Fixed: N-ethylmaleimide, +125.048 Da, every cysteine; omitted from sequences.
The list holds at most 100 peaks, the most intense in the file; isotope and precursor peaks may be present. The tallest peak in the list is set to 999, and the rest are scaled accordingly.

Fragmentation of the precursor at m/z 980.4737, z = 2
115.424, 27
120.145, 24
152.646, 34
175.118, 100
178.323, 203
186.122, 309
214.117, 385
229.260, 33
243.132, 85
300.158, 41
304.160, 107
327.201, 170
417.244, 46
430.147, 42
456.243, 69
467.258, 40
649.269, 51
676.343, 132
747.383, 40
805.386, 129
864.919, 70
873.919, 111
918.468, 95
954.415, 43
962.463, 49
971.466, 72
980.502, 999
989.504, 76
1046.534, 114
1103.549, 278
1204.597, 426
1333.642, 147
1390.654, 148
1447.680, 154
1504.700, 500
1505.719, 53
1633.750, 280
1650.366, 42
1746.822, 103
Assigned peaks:
- y1+, 175.118
- y2+, 304.160
- y3+, 417.244
- y5+, 676.343
- y6+, 805.386
- y7+, 918.468
- y8+, 989.504
- y9+, 1046.534
- y10+, 1103.549
- y11+, 1204.597
- y12+, 1333.642
- y13+, 1390.654
- y14+, 1447.680
- y15+, 1504.700
- y16+, 1633.750
- y17+, 1746.822
- y17++, 873.919
- b2+, 214.117
- b3+, 327.201
- b4+, 456.243
- y17-H2O++, 864.919
- b11-NH3+, 954.415
- a2+, 186.122
- prec-H2O++, 971.466
- int. LE, 243.132
Proposed peptide: NVLEGGGETGGALEQMIER
Certainty: 0.99
Mods: none
Calculated mass: 1958.9368 Da
Mass error: -2.0 ppm
Matched intensity: 71%
Bond coverage: 16 of 18
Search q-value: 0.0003

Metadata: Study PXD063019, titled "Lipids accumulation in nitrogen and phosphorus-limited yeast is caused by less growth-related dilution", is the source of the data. Species listed for the study: Yarrowia lipolytica and Rhodotorula toruloides. Conditions of this sample: strain: IFO0880; material: cells; method: label-free data-dependent acquisition, Orbitrap Fusion Lumos. Proteins were proteolysed with trypsin. Tandem mass spectra were obtained by HCD.